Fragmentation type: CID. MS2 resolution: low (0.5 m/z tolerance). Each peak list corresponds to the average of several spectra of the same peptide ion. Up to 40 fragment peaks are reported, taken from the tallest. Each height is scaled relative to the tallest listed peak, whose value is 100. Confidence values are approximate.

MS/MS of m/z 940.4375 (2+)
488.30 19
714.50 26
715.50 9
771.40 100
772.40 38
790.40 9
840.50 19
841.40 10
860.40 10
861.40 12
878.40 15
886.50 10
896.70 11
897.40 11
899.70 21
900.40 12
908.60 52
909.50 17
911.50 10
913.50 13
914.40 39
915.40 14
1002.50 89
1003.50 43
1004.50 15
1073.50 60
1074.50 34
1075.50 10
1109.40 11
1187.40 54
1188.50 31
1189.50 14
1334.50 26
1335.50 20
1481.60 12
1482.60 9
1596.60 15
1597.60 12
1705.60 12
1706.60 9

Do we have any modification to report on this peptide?
Yes. Reportable: oxidation on M5 and carbamidomethylation on C10.

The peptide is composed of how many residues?
Residues: 17.

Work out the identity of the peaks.
488.30 -> y4 | 714.50 -> y6 | 771.40 -> y7 | 1002.50 -> y9 | 1073.50 -> y10 | 1187.40 -> y11 | 1334.50 -> y12 | 1481.60 -> y13 | 1596.60 -> y14 | 897.40 -> y16++ | 878.40 -> b8 | 1109.40 -> b10 | 1705.60 -> b16 | 913.50 -> y8-H2O | 914.40 -> y8-NH3 | 790.40 -> b7-NH3 | 860.40 -> b8-H2O | 861.40 -> b8-NH3 | 715.50 -> y6 isotope | 772.40 -> y7 isotope | 915.40 -> y8-NH3 isotope | 1003.50 -> y9 isotope | 1074.50 -> y10 isotope | 1188.50 -> y11 isotope | 1335.50 -> y12 isotope | 1482.60 -> y13 isotope | 1597.60 -> y14 isotope | 1706.60 -> b16 isotope

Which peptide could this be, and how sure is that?
SPVDM[+15.9949]FNAAC[+57.0215]GPESLIR
ID confidence: 0.99
Close rivals: none

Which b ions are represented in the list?
b8, b10 and b16.